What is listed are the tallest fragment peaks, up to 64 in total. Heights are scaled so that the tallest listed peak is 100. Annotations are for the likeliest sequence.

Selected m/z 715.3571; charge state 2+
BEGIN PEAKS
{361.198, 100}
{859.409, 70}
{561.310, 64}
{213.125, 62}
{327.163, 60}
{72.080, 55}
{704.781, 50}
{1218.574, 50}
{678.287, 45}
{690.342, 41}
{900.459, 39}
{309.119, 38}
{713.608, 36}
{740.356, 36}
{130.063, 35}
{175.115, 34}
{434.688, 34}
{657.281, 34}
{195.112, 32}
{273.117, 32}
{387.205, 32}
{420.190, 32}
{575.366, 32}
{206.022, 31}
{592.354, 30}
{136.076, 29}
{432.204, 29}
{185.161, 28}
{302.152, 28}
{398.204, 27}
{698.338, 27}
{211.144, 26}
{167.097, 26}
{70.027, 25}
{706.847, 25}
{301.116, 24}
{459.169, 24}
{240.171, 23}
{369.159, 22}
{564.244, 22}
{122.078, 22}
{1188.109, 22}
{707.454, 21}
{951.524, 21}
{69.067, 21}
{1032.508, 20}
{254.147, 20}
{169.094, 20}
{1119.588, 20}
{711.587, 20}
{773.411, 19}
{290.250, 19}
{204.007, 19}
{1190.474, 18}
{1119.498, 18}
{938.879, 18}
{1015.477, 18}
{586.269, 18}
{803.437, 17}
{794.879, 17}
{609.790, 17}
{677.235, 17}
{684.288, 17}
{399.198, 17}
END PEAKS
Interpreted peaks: y2+ +WR at 361.198; y4+ +SI at 561.310; y6+ +LE at 803.437; y8+ +DN at 1032.508; b2+ +[+27.9949]-IA at 213.125; b3+ +N at 327.163; b4+ +A at 398.204; b7+ +DNL at 740.356; y7-NH3+ at 900.459; y8-NH3+ at 1015.477; b2-H2O+ at 195.112; prec-NH3++ at 706.847; int. NAD at 301.116; int. SIW at 387.205
Suggested sequence: [+27.9949]-IANADNLESIWR
Estimated probability: 0.90
PTMs: formylation on the N-terminus
Error: -0.1 ppm
Matched intensity: 29%
Backbone bonds with an ion: 7 of 11
Order taken from the database: I1-A2, D5-N6, S9-I10, W11-R12

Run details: Cleavage enzyme: trypsin. The method of fragmentation was CID.